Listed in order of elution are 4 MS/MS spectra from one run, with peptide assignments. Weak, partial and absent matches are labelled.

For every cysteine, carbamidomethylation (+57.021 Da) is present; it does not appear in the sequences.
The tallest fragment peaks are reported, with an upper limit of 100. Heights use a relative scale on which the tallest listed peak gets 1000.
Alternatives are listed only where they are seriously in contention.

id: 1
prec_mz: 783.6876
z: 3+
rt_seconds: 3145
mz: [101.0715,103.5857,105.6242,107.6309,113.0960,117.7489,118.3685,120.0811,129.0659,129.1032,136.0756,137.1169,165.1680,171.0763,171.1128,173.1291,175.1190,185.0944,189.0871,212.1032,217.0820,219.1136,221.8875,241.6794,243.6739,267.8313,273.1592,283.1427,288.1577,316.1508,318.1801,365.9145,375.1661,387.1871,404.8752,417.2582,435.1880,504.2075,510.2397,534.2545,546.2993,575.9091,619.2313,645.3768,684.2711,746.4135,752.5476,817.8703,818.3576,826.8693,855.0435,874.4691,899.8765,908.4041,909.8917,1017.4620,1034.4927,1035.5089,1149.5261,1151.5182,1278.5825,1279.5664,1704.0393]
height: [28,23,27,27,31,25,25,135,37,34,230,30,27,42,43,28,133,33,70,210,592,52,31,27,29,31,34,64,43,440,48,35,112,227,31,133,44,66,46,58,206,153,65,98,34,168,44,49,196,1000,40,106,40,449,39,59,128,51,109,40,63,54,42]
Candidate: TDVAFYPN[+0.9840]YEDCQTVEKRI
Conf.: likely, 75%
Alternative assignments: TDVAFYPNYEDCQ[+0.9840]TVEKRI [unlikely, 15%]
Protein match: Trafficking protein particle complex subunit 9 (TRAPPC9, Q96Q05)
Annotated peaks, assuming the first:
Q immonium	101.0715
F immonium	120.0811
Y immonium	136.0756
int VA	171.1128
a2	189.0871
b2	217.0820
int AF	219.1136
a3	288.1577
b3	316.1508
int VAF	318.1801
b4	387.1871
b5	534.2545
y13-18(2+)	817.8703
y13-17(2+)	818.3576
y13(2+)	826.8693
y14(2+)	908.4041
y16(2+)	1017.4620

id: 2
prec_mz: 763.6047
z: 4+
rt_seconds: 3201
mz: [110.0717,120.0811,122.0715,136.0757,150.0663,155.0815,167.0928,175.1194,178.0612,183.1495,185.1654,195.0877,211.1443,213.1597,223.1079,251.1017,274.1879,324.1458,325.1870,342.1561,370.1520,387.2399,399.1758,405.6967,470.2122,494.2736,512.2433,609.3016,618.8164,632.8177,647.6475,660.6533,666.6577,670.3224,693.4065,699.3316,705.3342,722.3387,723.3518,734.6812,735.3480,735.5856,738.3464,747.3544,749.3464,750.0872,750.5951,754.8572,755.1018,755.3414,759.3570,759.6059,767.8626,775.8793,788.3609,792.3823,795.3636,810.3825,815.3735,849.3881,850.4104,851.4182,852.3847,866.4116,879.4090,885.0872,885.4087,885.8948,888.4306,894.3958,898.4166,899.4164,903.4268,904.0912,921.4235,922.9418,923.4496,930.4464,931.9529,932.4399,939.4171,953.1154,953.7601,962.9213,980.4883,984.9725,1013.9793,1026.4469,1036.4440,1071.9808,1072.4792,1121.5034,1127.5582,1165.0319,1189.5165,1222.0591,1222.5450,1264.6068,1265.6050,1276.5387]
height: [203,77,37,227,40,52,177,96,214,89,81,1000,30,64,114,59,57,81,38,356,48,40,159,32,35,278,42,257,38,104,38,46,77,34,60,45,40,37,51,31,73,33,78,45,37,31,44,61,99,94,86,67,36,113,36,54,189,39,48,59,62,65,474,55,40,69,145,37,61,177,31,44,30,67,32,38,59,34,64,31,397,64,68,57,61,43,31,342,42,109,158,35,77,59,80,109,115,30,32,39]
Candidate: GHFGPINSVAFHPDGKSYSSGGEDGYVR[+0.9840]I
Conf.: possible, 50%
Alternative assignments: GHFGPINSVAFHPDGKSYSSGGEDGYVRI as its M+1 isotope [possible, 40%]
Protein match: Eukaryotic translation initiation factor 3 subunit I (EIF3I, Q13347)
Annotated peaks, assuming the first:
H immonium	110.0717
F immonium	120.0811
Y immonium	136.0757
int GP	155.0815
a2	167.0928
int PI-28	183.1495
b2	195.0877
int PI	211.1443
int SY-28	223.1079
int SY	251.1017
b3-18	324.1458
int PIN	325.1870
b3	342.1561
b4	399.1758
b8(2+)	405.6967
b12(2+)	632.8177
b7-18	705.3342
b7	723.3518
precursor-17(4+)	759.3570
precursor-17(4+)+i	759.6059
y15(2+)	788.3609
b8-18	792.3823
b8	810.3825
b24(3+)	815.3735
b17-17(2+)	866.4116
y25(3+)	885.0872
y17-18(2+)	885.4087
y17-17(2+)	885.8948
y17(2+)	894.3958
y26(3+)	904.0912
y27(3+)	953.1154
y18(2+)	962.9213
b10	980.4883
y10-17	1036.4440
y20(2+)	1071.9808
y20(2+)+i	1072.4792
y21(2+)	1121.5034
b11	1127.5582
b23(2+)	1165.0319
y23(2+)	1222.0591
b24(2+)	1222.5450
b12	1264.6068
b12+i	1265.6050

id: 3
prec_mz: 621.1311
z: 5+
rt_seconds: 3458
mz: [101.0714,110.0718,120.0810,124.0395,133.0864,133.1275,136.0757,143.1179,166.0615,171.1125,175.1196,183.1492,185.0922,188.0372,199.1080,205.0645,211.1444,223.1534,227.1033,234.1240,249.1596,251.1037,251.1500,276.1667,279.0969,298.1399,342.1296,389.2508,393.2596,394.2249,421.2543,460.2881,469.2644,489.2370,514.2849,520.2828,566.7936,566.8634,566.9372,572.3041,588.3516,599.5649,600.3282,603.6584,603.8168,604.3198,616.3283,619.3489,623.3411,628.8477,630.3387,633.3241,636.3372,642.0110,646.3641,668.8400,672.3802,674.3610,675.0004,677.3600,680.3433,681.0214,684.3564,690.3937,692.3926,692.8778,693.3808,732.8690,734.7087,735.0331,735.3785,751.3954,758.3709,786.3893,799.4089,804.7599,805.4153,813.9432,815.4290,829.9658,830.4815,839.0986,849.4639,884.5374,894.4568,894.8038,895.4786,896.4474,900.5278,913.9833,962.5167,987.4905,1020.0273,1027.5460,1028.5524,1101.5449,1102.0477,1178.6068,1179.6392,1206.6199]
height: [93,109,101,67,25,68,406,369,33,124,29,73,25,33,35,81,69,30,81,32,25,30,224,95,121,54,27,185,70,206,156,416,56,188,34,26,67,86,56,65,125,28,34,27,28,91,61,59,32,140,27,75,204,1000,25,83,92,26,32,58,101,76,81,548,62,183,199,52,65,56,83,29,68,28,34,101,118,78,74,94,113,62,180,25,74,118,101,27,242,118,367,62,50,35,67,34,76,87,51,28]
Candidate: AVLHPTAPLYDPEAKQ[+0.9840]LRPACAQALTRI
Conf.: possible, 60%
Alternative assignments: AVLHPTAPLYDPEAKQLRPACAQ[+0.9840]ALTRI [unlikely, 30%]
Protein match: Mitochondrial Rho GTPase 2 (RHOT2, Q8IXI1)
Annotated peaks, assuming the first:
Q immonium	101.0714
H immonium	110.0718
Y immonium	136.0757
a2	143.1179
b2	171.1125
int LH-28	223.1534
int LH	251.1500
int YD	279.0969
y3	389.2508
a4	393.2596
b8(2+)	394.2249
b4	421.2543
b6	619.3489
y11(2+)	628.8477
y17(3+)	642.0110
b7-18	672.3802
y18(3+)	680.3433
b7	690.3937
y19(3+)	734.7087
y21(3+)	804.7599
y14(2+)	813.9432
y15(2+)	849.4639
y24(3+)	894.4568
b9	900.5278
y16(2+)	913.9833
y17(2+)	962.5167
y18(2+)	1020.0273
y19(2+)	1101.5449
y19(2+)+i	1102.0477
b11	1178.6068
y21(2+)	1206.6199

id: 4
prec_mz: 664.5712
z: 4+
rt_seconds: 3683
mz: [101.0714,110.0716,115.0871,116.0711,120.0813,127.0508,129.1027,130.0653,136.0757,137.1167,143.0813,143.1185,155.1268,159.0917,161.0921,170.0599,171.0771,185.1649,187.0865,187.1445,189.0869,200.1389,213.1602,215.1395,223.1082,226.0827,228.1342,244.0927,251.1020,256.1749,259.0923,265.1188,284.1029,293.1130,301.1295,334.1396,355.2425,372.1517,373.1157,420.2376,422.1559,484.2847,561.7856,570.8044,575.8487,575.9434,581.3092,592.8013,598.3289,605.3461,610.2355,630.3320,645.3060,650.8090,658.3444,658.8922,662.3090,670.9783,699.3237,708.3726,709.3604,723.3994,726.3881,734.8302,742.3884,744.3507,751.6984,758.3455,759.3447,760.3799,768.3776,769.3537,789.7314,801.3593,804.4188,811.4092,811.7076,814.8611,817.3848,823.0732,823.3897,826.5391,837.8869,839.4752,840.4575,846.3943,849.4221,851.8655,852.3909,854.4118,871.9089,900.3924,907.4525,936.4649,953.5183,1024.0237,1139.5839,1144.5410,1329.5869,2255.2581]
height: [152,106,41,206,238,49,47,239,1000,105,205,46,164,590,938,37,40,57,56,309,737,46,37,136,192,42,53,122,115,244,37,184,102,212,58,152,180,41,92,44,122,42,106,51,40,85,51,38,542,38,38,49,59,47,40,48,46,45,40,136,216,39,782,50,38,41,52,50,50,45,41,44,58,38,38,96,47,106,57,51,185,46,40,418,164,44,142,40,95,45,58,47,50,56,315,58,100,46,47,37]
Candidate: [+42.0106]-M[+15.9949]HPGALWDKSDAGSAPHLKNEAAPP
Conf.: possible, 60%
Annotated peaks:
H immonium	110.0716
y1	116.0711
W immonium	159.0917
y8(2+)	420.2376
y7-18	708.3726
y7-17	709.3604
y7	726.3881
y8	839.4752
b17-17(2+)	900.3924

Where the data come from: The sample derives from Homo sapiens. The spectra were recorded with HCD fragmentation.